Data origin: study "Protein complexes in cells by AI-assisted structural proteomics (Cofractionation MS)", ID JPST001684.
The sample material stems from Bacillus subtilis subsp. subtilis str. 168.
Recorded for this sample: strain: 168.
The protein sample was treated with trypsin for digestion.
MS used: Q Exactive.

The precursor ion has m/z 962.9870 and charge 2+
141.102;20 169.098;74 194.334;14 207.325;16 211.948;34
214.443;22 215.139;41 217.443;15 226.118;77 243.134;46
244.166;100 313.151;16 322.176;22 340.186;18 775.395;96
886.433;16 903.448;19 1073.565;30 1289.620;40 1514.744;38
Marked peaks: 244.17 y2; 775.40 y7; 903.45 y8; 1073.57 y10; 1289.62 y12; 1514.74 y14; 243.13 b2; 340.19 b3; 886.43 y8-NH3; 322.18 b3-H2O; 215.14 a2; 141.10 internal-PA-CO; 169.10 internal-PA; 226.12 internal-PQ; 313.15 internal-PQS
Possible identities:
#1 ELPAPQSEAVQPEYAAPK (high, 90%)
Modifications: none | Calculated monoisotopic mass: 1923.9578 Da | Mass error: +0.9 ppm | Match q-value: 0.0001 | Organism: Bacillus subtilis | Measured neutral mass: 1923.959 Da | Order not fixed by the main ion series: E1-L2, P5-Q6, S7-E8, A9-V10, P12-A16, P17-K18